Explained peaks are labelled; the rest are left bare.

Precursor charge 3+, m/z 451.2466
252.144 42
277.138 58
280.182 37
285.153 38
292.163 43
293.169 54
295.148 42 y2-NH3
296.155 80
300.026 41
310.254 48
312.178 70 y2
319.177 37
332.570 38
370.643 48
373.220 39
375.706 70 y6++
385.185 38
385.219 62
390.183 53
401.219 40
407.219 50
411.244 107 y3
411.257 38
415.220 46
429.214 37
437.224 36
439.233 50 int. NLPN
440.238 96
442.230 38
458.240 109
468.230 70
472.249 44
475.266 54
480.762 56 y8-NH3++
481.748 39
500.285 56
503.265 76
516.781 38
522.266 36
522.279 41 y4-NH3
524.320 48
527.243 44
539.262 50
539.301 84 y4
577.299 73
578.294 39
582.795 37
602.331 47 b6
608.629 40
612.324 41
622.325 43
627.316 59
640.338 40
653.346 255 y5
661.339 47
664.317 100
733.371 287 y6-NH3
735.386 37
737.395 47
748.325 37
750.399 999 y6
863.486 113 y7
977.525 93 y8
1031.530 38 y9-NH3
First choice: VGFANLPNQVHR
P(correct): 0.99
Alternative assignments: none found
Theoretical neutral mass: 1350.7157 Da
Precursor error: +1.7 ppm
Matched intensity: 49%
Bonds covered: 7 of 11
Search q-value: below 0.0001
Taxon: Homo sapiens
Neutral mass: 1350.718 Da
Specificity: one end was not made by the enzyme

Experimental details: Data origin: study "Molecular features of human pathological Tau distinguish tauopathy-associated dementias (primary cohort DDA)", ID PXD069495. Sample from Homo sapiens. Protease: trypsin. The peptides were measured on timsTOF Pro.